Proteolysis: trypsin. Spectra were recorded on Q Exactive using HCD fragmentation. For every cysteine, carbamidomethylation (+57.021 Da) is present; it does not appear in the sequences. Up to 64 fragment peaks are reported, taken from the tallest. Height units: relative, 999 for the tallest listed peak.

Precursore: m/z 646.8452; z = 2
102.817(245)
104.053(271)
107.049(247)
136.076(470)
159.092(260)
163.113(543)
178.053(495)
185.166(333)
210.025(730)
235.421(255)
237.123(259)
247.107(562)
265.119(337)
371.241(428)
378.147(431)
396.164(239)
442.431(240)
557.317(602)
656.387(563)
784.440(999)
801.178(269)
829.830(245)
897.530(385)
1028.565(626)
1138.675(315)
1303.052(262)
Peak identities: y6 at 784.44 | y8 at 1028.57 | y4 at 557.32 | y5 at 656.39 | b2-H2O at 247.11 | imm(Y) at 136.08 | b3-H2O at 378.15 | y3 at 371.24 | y7 at 897.53 | b2 at 265.12 | imm(M) at 104.05 | imm(W) at 159.09 | a2 at 237.12 | b3 at 396.16
Assignment: YTMLQVWPVR 0.99
PTMs: none
Chemical formula: C61H93N15O14S
Backbone bonds with an ion: 6 of 9
Neutral mass: 1291.676 Da
Residues whose order the peaks leave open: Y1-T2, P8-R10